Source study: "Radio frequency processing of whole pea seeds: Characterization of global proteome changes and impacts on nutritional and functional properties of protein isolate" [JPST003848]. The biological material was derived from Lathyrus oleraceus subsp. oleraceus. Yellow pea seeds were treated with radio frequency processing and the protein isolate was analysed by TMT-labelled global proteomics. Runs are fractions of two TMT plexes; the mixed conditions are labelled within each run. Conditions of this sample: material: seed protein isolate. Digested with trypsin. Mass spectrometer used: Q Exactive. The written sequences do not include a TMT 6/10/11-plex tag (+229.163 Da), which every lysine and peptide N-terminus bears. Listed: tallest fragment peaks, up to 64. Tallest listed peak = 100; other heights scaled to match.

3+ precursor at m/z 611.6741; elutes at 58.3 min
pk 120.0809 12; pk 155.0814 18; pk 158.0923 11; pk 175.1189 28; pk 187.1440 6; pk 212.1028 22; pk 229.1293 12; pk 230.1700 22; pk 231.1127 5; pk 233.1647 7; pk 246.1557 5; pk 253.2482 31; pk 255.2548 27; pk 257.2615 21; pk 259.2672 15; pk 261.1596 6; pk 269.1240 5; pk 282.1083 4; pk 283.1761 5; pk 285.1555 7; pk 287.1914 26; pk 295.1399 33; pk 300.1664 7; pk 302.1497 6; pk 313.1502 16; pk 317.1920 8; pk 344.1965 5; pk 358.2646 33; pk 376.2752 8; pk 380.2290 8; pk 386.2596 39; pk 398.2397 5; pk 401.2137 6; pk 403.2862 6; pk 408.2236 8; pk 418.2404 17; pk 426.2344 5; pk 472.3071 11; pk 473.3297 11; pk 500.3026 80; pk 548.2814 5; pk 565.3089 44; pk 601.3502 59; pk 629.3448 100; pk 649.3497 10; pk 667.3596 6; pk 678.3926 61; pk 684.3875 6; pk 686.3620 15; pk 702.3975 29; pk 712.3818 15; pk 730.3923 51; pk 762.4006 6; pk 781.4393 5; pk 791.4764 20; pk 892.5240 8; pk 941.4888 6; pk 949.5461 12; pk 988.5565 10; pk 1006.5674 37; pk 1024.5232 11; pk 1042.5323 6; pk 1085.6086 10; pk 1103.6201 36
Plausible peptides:
  GVNETPGGTILFTAAR [0.99]
PTMs: only the fixed ones
Monoisotopic mass: 1831.9995 Da
Intensity explained: 78%
Bonds covered: 15 of 15
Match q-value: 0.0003
Protein match: argininosuccinate synthase (KIW84_054050, A0A9D4WWL8)
Measured neutral mass: 1832.000 Da
Stretches of unproven order: none
Peak labels: y1 175.1189; y2 246.1557; y3 317.1920; y4 418.2404; y5 565.3089; y6 678.3926; y7 791.4764; y8 892.5240; y9 949.5461; y10 1006.5674; y11 1103.6201; y13++ 667.3596; b1 287.1914; b2 386.2596; b3 500.3026; b4 629.3448; b5 730.3923; b8 941.4888; b9 1042.5323; y1-NH3 158.0923; y2-NH3 229.1293; y3-NH3 300.1664; y4-NH3 401.2137; y5-NH3 548.2814; y10-H2O 988.5565; y11-H2O 1085.6086; b5-H2O 712.3818; b9-H2O 1024.5232; a2 358.2646; a3 472.3071; a4 601.3502; a5 702.3975; int(PG) 155.0814; int(PGG) 212.1028; int(LF-CO) 233.1647; int(LF) 261.1596; int(TPGG) 313.1502; int(PGGTI) 426.2344; F immonium 120.0809; whole tag 230.1700